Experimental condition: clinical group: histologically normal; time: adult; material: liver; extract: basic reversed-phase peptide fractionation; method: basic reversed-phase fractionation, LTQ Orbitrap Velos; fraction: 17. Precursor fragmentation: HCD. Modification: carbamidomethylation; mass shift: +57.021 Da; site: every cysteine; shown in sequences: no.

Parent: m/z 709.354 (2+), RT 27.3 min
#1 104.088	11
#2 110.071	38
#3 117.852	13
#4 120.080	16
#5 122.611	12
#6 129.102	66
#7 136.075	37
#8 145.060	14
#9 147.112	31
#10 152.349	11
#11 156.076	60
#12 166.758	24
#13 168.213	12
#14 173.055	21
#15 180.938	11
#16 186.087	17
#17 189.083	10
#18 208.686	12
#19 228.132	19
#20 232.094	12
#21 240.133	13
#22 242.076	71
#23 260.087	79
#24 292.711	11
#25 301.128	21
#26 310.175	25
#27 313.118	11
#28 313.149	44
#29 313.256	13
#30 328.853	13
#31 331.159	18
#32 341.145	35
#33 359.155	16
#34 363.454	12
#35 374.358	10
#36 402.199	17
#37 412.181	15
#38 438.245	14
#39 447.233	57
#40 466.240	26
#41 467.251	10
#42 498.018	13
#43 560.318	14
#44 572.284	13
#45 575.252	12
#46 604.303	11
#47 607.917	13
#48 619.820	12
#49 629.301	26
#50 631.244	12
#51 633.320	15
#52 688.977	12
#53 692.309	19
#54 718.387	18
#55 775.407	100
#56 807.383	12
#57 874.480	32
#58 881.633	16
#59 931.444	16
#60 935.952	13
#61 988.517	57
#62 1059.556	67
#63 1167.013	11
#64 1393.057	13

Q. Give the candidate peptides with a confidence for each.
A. N(+0.98)GSVANVGGTLHYK (99%)

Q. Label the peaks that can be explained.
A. 775.41 (y7), 260.09 (b3), 242.08 (b3-18), 1059.56 (y10), 129.10 (y1-18), 447.23 (y3), 988.52 (y9), 110.07 (Imm-H), 136.08 (Imm-Y), 341.15 (b4-18), 874.48 (y8), 147.11 (y1), 310.18 (y2), 301.13 (internal HY), 173.06 (b2), 718.39 (y6), 331.16 (a4), 186.09 (internal AN), 359.16 (b4), 412.18 (b5-18), 145.06 (a2), 560.32 (y4), 232.09 (a3)

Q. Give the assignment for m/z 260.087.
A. mz=260.087; ion=b3; description=the first 3 residues (NGS), charge 1+

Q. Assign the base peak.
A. At m/z 775.407: y7, corresponding to the last 7 residues (GGTLHYK), charge 1+.

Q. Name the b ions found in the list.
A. b2, b3 and b4.

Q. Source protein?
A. Acyl-coenzyme A thioesterase 2, mitochondrial (ACOT2, P49753), residues 317 to 330.